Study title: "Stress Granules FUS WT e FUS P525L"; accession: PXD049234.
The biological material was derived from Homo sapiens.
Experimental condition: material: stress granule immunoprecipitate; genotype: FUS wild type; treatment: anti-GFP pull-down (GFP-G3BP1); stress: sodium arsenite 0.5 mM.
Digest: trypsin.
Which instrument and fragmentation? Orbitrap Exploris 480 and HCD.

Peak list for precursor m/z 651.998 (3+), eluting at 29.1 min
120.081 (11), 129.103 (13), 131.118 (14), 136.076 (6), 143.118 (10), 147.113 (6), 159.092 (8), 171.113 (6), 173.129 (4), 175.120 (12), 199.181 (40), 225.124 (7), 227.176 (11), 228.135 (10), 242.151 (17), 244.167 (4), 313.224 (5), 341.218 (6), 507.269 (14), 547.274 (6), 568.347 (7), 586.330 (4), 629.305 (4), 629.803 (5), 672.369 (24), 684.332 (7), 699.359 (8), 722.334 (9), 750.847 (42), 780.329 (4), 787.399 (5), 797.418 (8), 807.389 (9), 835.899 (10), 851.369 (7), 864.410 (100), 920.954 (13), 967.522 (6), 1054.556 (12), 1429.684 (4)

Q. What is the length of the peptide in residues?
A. 19 amino acid residues.

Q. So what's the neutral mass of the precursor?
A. The expression (m/z − 1.00728) × 3 evaluates to 1952.972 Da.

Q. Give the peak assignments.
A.
m/z 143.118: internal LG-CO
m/z 159.092: immonium W
m/z 171.113: internal LG
m/z 175.120: y1
m/z 199.181: a2
m/z 227.176: b2
m/z 228.135: internal LGG
m/z 313.224: a4
m/z 341.218: b4
m/z 507.269: y9++
m/z 568.347: b7
m/z 629.305: y11++
m/z 629.803: y11++ isotope
m/z 699.359: y6
m/z 722.334: y13++
m/z 750.847: y14++
m/z 807.389: y15++
m/z 835.899: y16++
m/z 864.410: y17++
m/z 920.954: y18++

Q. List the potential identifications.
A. LLGGLGGEEDTGRPWGPSR (prob. 0.99)

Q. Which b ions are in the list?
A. b2, b4 and b7.

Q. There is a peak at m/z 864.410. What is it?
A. At m/z 864.410: y17++, corresponding to the last 17 residues (GGLGGEEDTGRPWGPSR), charge 2+.

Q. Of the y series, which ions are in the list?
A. y1, y6, y9, y11, y13, y14, y15, y16, y17 and y18.

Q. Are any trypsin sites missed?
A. None present.